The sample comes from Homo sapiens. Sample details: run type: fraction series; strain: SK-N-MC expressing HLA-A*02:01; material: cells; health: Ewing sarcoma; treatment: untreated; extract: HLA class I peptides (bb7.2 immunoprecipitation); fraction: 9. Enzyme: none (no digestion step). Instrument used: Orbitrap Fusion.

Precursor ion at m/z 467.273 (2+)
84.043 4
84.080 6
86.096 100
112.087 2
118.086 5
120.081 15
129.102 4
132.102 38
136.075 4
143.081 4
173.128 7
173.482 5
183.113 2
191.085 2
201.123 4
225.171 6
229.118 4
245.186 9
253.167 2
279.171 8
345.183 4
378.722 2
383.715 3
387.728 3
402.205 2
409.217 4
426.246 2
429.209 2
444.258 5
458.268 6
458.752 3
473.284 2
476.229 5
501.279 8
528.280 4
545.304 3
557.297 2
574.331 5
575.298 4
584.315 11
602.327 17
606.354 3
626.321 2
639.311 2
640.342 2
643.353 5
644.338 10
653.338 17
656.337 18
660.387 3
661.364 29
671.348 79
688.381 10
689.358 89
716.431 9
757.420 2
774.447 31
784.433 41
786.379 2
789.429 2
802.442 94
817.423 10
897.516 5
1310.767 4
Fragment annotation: 132.10: y1 +L, 245.19: y2 +L, 444.26: b4, 501.28: b5 +G, 602.33: b6 +T, 689.36: b7 +S, 345.18: b7^2+, 802.44: b8 +L, 253.17: b2-NH3, 426.25: b4-H2O, 584.32: b6-H2O, 671.35: b7-H2O, 784.43: b8-H2O, 473.28: a5, 574.33: a6, 661.36: a7, 774.45: a8, 458.27: precursor-H2O^2+, 173.13: int(LS-CO), 183.11: int(LS-H2O), 201.12: int(LS), 86.10: immonium L/I, 112.09: immonium R-NH3
Proposed peptides:
1) RLSSGTSLL 0.99
Molecular formula: C39H72N12O14; Backbone bonds with an ion: 5 of 8; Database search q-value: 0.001; Organism: Homo sapiens; Order not fixed by the main ion series: R1-S4